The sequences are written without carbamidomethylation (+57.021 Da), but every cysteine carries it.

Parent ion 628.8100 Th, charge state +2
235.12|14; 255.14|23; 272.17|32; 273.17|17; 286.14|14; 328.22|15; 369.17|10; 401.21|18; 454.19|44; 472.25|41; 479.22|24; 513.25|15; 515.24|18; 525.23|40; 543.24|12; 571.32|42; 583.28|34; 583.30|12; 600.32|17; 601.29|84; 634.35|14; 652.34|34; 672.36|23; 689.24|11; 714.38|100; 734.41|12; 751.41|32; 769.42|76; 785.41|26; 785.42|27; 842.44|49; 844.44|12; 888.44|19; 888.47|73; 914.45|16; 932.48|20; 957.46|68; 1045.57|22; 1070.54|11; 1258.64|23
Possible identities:
  EGLDGALEAEPR [high]
Modified residues: none
Chemical formula: C52H85N15O21
Calculated mass: 1255.6044 Da
Error: +0.8 ppm
Cleavages seen: 9 of 11
Protein match: Pyridine nucleotide-disulfide oxidoreductase (CCNA_01598, A0A0H3C8H6)
Residues: 300-311
Precursor neutral mass: 1255.605 Da
Order not shown by the fragments: E1-G2, P11-R12
Annotation: y6 714.38 | y5 601.29 | y9 957.46 | y8 842.44 | b5-H2O 454.19 | y4 472.25 | b6-H2O 525.23 | y5-H2O 583.28 | y2 272.17 | y7 785.41 | y2-NH3 255.14 | y3 401.21 | a6 515.24 | int(GLD) 286.14 | b6 543.24 | y10 1070.54

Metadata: Organism: Caulobacter vibrioides NA1000. Conditions of this sample: strain: NA1000; material: whole cells. The proteins had been digested by trypsin. Tandem mass spectra were obtained on timsTOF Pro.